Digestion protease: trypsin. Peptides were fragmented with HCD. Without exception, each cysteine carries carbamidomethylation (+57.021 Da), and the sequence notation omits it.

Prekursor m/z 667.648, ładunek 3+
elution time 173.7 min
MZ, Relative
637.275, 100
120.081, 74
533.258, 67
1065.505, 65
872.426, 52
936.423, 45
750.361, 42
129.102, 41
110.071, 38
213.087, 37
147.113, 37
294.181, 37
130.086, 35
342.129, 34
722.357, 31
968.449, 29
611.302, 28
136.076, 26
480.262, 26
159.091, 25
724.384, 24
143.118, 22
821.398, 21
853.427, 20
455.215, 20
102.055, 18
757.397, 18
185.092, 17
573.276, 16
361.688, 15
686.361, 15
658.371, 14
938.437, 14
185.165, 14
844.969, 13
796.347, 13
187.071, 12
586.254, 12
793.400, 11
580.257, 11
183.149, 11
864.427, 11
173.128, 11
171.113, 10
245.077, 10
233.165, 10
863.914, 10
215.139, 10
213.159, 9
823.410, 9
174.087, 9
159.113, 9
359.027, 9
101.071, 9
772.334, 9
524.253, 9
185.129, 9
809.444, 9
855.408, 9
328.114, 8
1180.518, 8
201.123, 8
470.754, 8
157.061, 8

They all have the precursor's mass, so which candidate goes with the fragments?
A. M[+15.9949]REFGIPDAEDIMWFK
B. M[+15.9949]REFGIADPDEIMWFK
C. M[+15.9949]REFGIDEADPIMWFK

B
How many b and y ions does each candidate match? 9 for A, 14 for B and 8 for C.

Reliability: 0.99
Fragment annotation: Imm-E 102.055, Imm-F 120.081, y1-H2O 129.102, y1-NH3 130.086, GI-CO internal 143.118, y1 147.113, Imm-W 159.091, GI internal 171.113, DP-CO internal 185.092, IA internal 185.129, AD internal 187.071, DP internal 213.087, DE internal 245.077, y2 294.181, DPD internal 328.114, PDE internal 342.129, PDEI internal 455.215, y3 480.262, y8-H2O^2 524.253, y8^2 533.258, b5-CH4SO 573.276, b4 580.257, PDEIM internal 586.254, y4 611.302, b5 637.275, b6-CH4SO 686.361, y5 724.384, b6 750.361, b7-CH4SO 757.397, PDEIMW internal 772.334, a7 793.400, b7 821.398, y6 853.427, b8-CH4SO 872.426, b8 936.423, y7 968.449, y8 1065.505